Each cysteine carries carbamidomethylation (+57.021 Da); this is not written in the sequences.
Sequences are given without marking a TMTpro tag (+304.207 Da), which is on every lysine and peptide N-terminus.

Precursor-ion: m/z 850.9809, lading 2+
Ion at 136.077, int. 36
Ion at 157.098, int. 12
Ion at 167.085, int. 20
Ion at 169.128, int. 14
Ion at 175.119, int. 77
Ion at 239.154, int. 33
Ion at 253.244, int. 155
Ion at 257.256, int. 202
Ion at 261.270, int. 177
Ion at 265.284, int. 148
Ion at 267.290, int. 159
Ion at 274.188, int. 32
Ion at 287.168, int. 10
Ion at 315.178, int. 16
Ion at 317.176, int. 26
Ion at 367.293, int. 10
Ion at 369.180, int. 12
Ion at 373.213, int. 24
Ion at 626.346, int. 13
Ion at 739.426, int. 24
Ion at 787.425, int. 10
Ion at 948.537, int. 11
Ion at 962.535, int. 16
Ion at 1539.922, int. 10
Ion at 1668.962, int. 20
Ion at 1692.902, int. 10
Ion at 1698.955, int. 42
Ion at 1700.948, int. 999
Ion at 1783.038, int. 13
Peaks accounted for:
  1700.948 precursor
  175.119 y1
  136.077 imm Y
  274.188 y2
  739.426 b4
  962.535 y8
  626.346 b3
Hits:
1. SSFLPSYIIDVR: 0.90
PTMs: only the fixed ones; Formula: C73[13C]7H126N16[15N]2O22; Error: +0.2 ppm; Matched intensity: 51%; Cleavages seen: 4 of 11; Observed mass: 1699.947 Da

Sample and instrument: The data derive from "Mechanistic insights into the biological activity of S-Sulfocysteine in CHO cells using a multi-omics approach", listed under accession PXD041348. Biological source: Cricetulus griseus. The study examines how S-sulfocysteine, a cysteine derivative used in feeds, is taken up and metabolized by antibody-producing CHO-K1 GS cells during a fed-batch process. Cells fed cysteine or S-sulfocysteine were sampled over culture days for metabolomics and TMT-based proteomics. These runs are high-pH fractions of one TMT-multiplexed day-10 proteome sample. Conditions of this sample: run type: fraction series; strain: CHO-K1 GS; material: cells; extract: tryptic peptides, high pH reversed-phase fraction; fraction: fraction 4. Digestion of the proteins employed trypsin. Acquisition instrument: timsTOF Pro.